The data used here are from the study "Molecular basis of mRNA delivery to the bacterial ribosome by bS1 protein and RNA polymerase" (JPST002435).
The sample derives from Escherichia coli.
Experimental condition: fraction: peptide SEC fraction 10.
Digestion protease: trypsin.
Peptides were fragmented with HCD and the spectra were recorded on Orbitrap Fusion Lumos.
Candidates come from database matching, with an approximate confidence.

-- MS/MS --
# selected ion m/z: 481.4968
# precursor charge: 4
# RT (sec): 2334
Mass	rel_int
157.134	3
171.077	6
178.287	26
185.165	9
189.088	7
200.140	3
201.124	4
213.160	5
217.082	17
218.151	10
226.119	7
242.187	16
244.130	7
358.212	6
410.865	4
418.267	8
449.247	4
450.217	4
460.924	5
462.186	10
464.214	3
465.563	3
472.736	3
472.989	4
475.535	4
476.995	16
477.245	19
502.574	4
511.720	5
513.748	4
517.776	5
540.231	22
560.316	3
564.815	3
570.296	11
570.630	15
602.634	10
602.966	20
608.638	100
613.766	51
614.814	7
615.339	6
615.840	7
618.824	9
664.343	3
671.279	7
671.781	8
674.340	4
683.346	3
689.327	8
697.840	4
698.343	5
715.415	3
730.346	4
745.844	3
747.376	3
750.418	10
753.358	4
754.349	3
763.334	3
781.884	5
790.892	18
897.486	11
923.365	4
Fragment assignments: 200.140 [y2-H2O]; 201.124 [y2-NH3]; 218.151 [y2]; 244.130 [int. DK]; 410.865 [b11³⁺]; 418.267 [y4]; 449.247 [y8²⁺]; 476.995 [precursor-H2O⁴⁺]; 477.245 [precursor-NH3⁴⁺]; 502.574 [b13³⁺]; 513.748 [b9²⁺]; 517.776 [y9²⁺]; 570.296 [y15³⁺]; 570.630 [y15³⁺ M+1]; 608.638 [y16³⁺]; 618.824 [y11²⁺]; 674.340 [y12-H2O²⁺]; 683.346 [y12²⁺]; 689.327 [b12²⁺]; 747.376 [y13²⁺]; 750.418 [y7]; 753.358 [b13²⁺]; 781.884 [y14-H2O²⁺]; 790.892 [y14²⁺]; 897.486 [y8]
Match: VDKSQETTHFGFQTVAK
P(correct): 99%
Lower-ranked matches: none found
PTMs: none | Formula: C85H131N23O28 | Error: +2.4 ppm | Cleavages seen: 13 of 16 | Neutral mass: 1921.958 Da